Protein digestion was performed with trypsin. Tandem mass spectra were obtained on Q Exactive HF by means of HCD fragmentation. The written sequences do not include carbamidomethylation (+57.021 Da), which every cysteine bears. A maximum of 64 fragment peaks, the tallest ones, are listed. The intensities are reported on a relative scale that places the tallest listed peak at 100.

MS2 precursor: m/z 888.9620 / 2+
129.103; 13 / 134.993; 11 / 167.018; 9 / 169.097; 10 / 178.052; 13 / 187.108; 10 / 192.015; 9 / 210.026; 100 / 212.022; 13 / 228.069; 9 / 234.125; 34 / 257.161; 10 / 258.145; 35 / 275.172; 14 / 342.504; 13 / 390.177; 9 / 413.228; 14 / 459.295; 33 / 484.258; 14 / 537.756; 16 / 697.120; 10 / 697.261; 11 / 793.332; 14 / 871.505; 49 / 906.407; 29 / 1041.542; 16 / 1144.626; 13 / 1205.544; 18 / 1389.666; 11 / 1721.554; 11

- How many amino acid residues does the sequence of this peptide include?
  Peptide length = 15 residues.

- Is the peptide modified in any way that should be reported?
  Nope.

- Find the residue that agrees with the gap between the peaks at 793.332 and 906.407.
  The observed gap, 113.075, agrees with the residue mass of leucine or isoleucine (L/I), 113.084.

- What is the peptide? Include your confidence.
  NFQDKCIPAMIAIQK (prob. 0.99)

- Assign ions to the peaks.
  275.172 -> y2, 459.295 -> y4, 871.505 -> y8, 1144.626 -> y10, 390.177 -> b3, 793.332 -> b6, 906.407 -> b7, 537.756 -> b9^2, 1205.544 -> b10, 1389.666 -> b12, 129.103 -> y1-18, 257.161 -> y2-18, 258.145 -> y2-17, 234.125 -> a2, 169.097 -> internal-PA, 484.258 -> internal-PAMIA

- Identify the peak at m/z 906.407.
  The ion observed at m/z 906.407 is b7. It represents the first 7 residues (NFQDKCI), charge 1+.

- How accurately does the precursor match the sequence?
  The expected m/z is 888.9604, making the error +1.8 ppm.

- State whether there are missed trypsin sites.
  After K5; 1 in total.